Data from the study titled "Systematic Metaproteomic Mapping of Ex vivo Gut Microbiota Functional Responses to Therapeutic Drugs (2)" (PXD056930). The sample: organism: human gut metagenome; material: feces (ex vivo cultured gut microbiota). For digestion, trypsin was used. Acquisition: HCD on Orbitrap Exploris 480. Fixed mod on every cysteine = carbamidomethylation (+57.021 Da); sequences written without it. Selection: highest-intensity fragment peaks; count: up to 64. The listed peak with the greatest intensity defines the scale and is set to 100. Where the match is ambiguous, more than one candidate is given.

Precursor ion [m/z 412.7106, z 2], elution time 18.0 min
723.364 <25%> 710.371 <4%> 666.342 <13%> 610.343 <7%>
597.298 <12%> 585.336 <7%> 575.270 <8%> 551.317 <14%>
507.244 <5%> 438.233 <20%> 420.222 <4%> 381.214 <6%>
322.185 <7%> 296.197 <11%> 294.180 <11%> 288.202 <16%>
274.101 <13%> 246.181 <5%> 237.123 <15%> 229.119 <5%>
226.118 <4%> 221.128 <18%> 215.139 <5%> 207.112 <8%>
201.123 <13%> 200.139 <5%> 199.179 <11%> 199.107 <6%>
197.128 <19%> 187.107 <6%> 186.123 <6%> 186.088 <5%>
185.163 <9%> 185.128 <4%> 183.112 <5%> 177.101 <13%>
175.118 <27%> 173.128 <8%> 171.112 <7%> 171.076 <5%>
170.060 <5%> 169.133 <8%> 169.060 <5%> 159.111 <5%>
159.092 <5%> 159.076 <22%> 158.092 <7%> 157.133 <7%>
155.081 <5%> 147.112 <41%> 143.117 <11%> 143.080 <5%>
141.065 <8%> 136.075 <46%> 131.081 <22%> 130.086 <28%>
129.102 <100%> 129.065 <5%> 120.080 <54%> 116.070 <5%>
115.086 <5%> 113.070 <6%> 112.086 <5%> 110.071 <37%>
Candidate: TGDIGSFK
Est. probability: 0.99
PTMs: none; Monoisotopic mass: 823.4076 Da; Precursor error: -1.1 ppm; Intensity explained: 45%; Bonds covered: 7 of 7
Peak annotations:
120.080,Imm-F
129.102,y1-H2O
130.086,y1-NH3
131.081,a2
141.065,b2-H2O
147.112,y1
159.076,b2
274.101,b3
294.180,y2
381.214,y3
420.222,y4-H2O
438.233,y4
551.317,y5
666.342,y6
723.364,y7